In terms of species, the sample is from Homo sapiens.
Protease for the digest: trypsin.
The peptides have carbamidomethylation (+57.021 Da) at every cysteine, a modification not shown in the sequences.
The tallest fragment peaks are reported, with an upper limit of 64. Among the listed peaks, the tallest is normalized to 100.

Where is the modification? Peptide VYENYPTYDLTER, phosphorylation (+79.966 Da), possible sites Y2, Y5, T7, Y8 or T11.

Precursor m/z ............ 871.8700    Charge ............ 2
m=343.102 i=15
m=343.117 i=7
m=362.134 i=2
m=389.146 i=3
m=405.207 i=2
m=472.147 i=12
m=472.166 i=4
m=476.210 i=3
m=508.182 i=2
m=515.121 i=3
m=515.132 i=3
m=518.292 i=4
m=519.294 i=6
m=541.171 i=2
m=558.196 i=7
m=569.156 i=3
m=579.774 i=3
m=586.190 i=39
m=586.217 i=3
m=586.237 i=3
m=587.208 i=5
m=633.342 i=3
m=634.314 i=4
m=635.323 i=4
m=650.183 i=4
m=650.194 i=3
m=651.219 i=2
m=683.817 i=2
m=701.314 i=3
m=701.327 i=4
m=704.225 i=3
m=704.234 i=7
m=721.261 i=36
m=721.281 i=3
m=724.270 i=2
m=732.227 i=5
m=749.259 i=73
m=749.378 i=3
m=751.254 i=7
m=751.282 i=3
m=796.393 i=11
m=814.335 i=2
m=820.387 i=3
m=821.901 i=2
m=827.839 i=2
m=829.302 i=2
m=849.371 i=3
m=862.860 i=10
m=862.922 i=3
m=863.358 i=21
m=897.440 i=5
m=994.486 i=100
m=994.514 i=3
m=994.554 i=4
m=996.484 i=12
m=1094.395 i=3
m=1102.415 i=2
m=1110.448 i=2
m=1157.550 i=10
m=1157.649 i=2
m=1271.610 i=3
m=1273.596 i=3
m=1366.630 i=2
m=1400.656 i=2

The site turns out to be Y2: VY[Phospho]ENYPTYDLTER. The ion evidence from b2 at 343.102, b3 at 472.147 and b4 at 586.190 matches a modified Y2 and not a modification on Y5. Putting the modification on Y2 matches b4 at 586.190, b5 at 749.259 and y8 at 994.486; putting it on T7 does not. The modification must be on Y2, not on Y8, to fit b4 at 586.190, b5 at 749.259 and y8 at 994.486.

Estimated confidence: 0.99
Fragment assignments: [(405.207, "y3"), (518.292, "y4"), (796.393, "y6"), (897.440, "y7"), (994.486, "y8"), (1157.550, "y9"), (1271.610, "y10"), (1400.656, "y11"), (343.102, "b2"), (472.147, "b3"), (586.190, "b4"), (749.259, "b5"), (569.156, "b4-17"), (732.227, "b5-17"), (558.196, "a4"), (721.261, "a5"), (862.860, "prec-18^2"), (863.358, "prec-17^2"), (650.183, "int Y[Phospho]ENY")]